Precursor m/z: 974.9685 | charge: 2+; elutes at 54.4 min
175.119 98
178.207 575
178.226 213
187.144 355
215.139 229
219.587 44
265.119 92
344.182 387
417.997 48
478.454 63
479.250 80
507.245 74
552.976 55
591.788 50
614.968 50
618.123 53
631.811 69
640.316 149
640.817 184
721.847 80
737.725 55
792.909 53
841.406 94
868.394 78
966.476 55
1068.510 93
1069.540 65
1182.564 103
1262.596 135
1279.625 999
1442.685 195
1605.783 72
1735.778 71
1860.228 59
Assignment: TIEYYPNGGLTKNYC(cam)R (prob. 0.99)
Modified residues: carbamidomethylation on C15; Molecular formula: C86H129N23O27S; Error: +3.9 ppm; Explained intensity: 63%; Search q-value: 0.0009; Order not fixed by the main ion series: T1-I2, N7-L10, T11-C15
Interpreted peaks:
m/z 175.119: y1
m/z 187.144: a2
m/z 215.139: b2
m/z 344.182: b3
m/z 479.250: a4
m/z 507.245: b4
m/z 591.788: y10²⁺
m/z 640.316: y11²⁺
m/z 640.817: y11²⁺+i
m/z 721.847: y12²⁺
m/z 841.406: y6
m/z 1182.564: y10
m/z 1262.596: y11-NH3
m/z 1279.625: y11
m/z 1442.685: y12

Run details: The origin of the sample is Macaca mulatta. The sample: material: depleted plasma; health: cortical injury of primary motor cortex; time: 14 days after injury (before second infusion). Proteolysis: trypsin. Spectra from Orbitrap Fusion Lumos, fragmentation method HCD.